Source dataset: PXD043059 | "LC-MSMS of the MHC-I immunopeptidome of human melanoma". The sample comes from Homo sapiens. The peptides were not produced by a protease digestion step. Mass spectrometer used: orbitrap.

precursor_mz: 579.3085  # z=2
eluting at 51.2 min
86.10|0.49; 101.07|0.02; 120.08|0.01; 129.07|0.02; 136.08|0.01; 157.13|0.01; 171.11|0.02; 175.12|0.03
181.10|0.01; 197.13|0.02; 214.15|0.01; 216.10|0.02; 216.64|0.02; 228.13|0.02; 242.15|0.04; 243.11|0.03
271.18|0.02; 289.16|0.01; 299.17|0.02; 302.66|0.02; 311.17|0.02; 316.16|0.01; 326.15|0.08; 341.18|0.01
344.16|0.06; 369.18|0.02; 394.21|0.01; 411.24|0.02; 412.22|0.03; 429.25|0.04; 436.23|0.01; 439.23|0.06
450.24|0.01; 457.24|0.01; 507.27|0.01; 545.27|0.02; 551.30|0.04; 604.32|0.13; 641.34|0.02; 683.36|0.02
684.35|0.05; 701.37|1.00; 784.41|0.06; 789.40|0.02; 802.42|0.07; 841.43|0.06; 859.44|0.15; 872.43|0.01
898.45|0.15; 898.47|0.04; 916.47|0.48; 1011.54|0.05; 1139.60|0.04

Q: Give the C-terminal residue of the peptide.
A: Arginine, R.

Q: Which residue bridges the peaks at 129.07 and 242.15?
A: The spacing comes out at 113.08. That corresponds to leucine or isoleucine (L/I), residue mass 113.08.

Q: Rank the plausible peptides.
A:
#1 GAIGGTPPAFNR - 99%

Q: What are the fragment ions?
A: y6 at 701.37, imm. L/I at 86.10, y9 at 916.47, y8 at 859.44, y9-H2O at 898.45, y5 at 604.32, y7 at 802.42, y8-H2O at 841.43, y7-H2O at 784.41, b6-H2O at 439.23, y10-H2O at 1011.54, y6-NH3 at 684.35, a6 at 429.25, b3 at 242.15, y1 at 175.12, int. IG at 171.11, a4 at 271.18, b2 at 129.07, int. GGT at 216.10, a2 at 101.07, b4 at 299.17, int. IGG at 228.13, y3 at 436.23, imm. F at 120.08, y4 at 507.27, b6 at 457.24, y2 at 289.16, a3 at 214.15

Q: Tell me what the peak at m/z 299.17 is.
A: The peak at m/z 299.17 is b4: the first 4 residues (GAIG), charge 1+.